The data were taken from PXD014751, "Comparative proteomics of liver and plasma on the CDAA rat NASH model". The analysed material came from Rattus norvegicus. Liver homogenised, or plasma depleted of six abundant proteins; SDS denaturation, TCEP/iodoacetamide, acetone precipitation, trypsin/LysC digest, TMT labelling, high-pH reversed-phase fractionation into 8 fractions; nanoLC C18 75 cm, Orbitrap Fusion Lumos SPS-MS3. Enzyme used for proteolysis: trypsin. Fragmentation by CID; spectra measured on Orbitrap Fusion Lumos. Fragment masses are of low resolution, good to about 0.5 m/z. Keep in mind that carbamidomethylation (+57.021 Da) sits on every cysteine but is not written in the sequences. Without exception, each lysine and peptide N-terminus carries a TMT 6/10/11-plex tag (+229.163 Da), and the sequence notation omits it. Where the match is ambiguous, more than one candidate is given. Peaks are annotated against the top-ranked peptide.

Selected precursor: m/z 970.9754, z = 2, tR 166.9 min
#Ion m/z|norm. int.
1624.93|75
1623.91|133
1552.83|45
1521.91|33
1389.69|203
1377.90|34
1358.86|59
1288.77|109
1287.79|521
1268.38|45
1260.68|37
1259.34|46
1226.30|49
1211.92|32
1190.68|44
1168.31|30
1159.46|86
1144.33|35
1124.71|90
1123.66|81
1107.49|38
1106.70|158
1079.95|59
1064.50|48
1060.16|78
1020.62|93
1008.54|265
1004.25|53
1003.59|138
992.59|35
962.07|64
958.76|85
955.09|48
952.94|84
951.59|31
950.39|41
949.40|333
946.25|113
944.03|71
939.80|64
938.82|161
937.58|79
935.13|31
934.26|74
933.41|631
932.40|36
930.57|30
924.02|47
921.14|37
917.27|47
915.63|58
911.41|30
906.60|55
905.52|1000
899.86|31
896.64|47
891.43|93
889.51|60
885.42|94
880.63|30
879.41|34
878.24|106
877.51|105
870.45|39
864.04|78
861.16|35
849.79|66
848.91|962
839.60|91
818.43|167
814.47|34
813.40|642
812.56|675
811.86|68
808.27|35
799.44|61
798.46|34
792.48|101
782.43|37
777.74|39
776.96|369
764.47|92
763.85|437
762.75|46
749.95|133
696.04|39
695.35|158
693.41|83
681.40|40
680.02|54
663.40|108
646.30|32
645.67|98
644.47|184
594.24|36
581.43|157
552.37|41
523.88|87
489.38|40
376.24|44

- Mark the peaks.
  y5 = 552.37, y6 +E = 681.40, y7 +T = 782.43, y8 +E = 911.41, y9 +P = 1008.54, y10 +D = 1123.66, b5 = 818.43, b6 +D = 933.41, b8 +PE = 1159.46, b9 +T = 1260.68, b10 +E = 1389.69, b11^2+ +H = 763.85, b13^2+ +VA = 848.91, y6-H2O = 663.40, y7-H2O = 764.47, b14^2+ or a6 = 905.52, b6 isotope = 934.26

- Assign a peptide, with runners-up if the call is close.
  ELACDDPETEHVALI (almost certain)

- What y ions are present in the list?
  y5, y6, y7, y8, y9 and y10.

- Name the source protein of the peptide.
  Alpha-2-HS-glycoprotein (Ahsg, P24090), residues 29 to 43.

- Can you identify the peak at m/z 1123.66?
  At m/z 1123.66: y10, corresponding to the last 10 residues (DPETEHVALI), charge 1+.